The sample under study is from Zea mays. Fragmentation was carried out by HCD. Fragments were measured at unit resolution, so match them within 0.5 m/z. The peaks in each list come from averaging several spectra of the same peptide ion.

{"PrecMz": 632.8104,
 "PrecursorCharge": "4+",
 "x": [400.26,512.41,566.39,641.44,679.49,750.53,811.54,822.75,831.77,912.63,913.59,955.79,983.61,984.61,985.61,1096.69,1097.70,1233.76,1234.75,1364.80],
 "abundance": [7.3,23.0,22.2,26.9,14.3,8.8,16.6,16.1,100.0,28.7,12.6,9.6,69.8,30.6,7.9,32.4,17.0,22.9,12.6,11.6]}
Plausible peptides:
- SQSSNDTFPTVMHIATAVEIHSR (good, 90%)
Calculated monoisotopic mass: 2527.2125 Da | Order not shown by the fragments: S1-D6, T7-F8, P9-V11, A17-V18, I20-R23
Peak labels:
- y4, 512.41
- y5, 641.44
- y7, 811.54
- y15-H2O^2, 822.75
- y15^2, 831.77
- y8, 912.63
- y8 isotope, 913.59
- y17^2, 955.79
- y9, 983.61
- y9 isotope, 984.61
- y10, 1096.69
- y10 isotope, 1097.70
- y11, 1233.76
- y11 isotope, 1234.75
- y12, 1364.80